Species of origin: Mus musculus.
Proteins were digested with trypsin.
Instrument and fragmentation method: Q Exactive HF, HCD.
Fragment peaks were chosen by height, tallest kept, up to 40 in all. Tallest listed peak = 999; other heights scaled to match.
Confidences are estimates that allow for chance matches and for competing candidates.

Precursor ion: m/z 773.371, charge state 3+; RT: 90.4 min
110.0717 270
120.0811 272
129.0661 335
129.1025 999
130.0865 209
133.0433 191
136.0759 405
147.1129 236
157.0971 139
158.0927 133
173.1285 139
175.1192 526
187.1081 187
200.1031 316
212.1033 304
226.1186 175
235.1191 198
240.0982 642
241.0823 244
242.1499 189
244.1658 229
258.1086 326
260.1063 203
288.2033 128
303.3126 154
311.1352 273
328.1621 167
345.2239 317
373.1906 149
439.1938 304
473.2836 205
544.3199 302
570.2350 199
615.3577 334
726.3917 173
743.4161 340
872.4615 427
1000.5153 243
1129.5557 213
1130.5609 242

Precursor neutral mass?
The m/z less the proton mass (1.00728), all multiplied by 3, is 2317.091 Da.

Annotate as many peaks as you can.
240.0982	b2-H2O
175.1192	y1
872.4615	y8
743.4161	y7
615.3577	y6
258.1086	b2
345.2239	y3
200.1031	internal QA
439.1938	b4-H2O
544.3199	y5
311.1352	b3-H2O
241.0823	b2-NH3
1000.5153	y9
1130.5609	y10 iso1
1129.5557	y10
473.2836	y4
260.1063	internal QM
570.2350	b5-H2O
242.1499	internal LQ
726.3917	y7-NH3
328.1621	internal QAQ
373.1906	internal QML
158.0927	y1-NH3
288.2033	y2

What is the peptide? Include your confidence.
EQAQMLQTMQEQEQAAQGLR (secure)